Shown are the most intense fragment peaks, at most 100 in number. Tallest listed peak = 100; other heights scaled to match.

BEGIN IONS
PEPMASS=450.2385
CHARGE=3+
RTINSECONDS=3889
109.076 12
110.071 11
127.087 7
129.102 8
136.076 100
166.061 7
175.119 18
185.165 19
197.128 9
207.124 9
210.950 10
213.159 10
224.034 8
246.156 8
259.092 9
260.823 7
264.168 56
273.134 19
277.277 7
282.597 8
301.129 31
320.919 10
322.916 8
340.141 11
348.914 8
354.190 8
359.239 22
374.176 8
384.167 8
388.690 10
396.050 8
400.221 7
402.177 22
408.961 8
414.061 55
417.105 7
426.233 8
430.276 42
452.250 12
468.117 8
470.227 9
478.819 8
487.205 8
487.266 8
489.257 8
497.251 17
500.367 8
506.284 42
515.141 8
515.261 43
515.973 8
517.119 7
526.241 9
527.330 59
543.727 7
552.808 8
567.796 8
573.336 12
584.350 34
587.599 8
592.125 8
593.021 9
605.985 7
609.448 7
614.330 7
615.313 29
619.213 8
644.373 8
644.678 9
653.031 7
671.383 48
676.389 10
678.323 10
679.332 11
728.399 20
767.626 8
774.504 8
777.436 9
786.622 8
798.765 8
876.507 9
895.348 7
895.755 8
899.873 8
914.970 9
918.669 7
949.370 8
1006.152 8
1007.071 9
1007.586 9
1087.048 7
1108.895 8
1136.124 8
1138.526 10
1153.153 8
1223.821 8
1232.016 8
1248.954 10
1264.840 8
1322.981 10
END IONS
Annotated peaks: 110.071 = H immonium, 136.076 = Y immonium, 175.119 = y1, 246.156 = y2, 264.168 = y5 2+, 273.134 = a2, 301.129 = b2, 359.239 = y3, 384.167 = b3-H2O, 402.177 = b3, 430.276 = y4, 487.266 = a4, 497.251 = b4-H2O, 515.261 = b4, 527.330 = y5, 584.350 = y6, 671.383 = y7, 678.323 = b5
Peptide matches:
1. HYTLYSGPALAR, probability 99%
Modifications: none | Calculated mass: 1347.6935 Da | Matched intensity: 41% | Cleavages seen: 10 of 11 | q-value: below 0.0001 | Neutral mass: 1347.694 Da | Order not fixed by the main ion series: H1-Y2
Looks chimeric with: VLEEVTGIPHPR [z=3] - 213.159 = b2, 506.284 = y4, 676.389 = y6, 777.436 = y7, 876.507 = y8

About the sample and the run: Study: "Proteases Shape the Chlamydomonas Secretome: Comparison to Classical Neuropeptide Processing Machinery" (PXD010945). Organism: Chlamydomonas reinhardtii. Sample conditions: material: soluble secretome of mating gametes; extract: SDS-PAGE gel slice, tryptic digest. The sample was digested using trypsin. Mass spectrometer used: Orbitrap Fusion.